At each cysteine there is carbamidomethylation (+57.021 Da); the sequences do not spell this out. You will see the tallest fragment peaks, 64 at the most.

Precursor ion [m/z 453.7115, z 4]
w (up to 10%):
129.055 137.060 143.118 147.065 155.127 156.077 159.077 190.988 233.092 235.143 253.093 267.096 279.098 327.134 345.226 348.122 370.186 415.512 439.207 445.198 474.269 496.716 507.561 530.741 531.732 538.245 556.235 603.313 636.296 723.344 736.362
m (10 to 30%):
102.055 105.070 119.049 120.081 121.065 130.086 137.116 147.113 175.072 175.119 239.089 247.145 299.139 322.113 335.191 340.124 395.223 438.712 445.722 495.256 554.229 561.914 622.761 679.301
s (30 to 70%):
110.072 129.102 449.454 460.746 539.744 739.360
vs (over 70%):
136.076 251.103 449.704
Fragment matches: y1 +K 147.113 | y8++ 439.207 | y9++ +D 496.716 | y10++ +D 554.229 | y11++ +H 622.761 | y11+++ 415.512 | y12++ +L 679.301 | y13+++ +Y 507.561 | y14+++ +Y 561.914 | y1-H2O 129.102 | y1-NH3 130.086 | precursor-NH3++++ 449.454 | imm E 102.055 | imm H 110.072 | imm Y 136.076 | precursor-NH3++++ isotope 449.704
Potential peptides:
1) KYYLHDDREGEGSDK [secure, 99%]
Elemental formula: C77H114N22O29; Calculated mass: 1810.8122 Da; Matched intensity: 43%; Backbone bonds with an ion: 8 of 14; Order not fixed by the main ion series: R8-D14

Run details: Organism: Homo sapiens. Conditions of this sample: material: prostate tissue (FFPE); method: Super-SILAC spike-in, Q Exactive; extract: whole cell protein extract, FASP, SAX fractionated. Protein cleavage by trypsin. Peptides were fragmented with HCD.